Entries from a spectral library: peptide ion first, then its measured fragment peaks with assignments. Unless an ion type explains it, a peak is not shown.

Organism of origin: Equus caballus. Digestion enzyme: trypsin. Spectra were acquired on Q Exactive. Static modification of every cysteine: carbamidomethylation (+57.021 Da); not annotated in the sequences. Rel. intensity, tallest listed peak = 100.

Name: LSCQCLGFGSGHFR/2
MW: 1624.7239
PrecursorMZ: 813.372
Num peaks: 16
101.072 35 imm(Q)
110.072 30 imm(H)
120.081 21 imm(F)
133.044 61 imm(C(cam))
175.120 54 y1
201.124 24 b2
248.070 10 internal-SC
289.097 35 internal-CQ
322.188 18 y2
343.143 11 b3-H2O
449.128 20 internal-CQC
660.325 45 y6
807.391 25 y7
864.414 100 y8
977.496 39 y9
1137.530 41 y10
Reliability: 0.99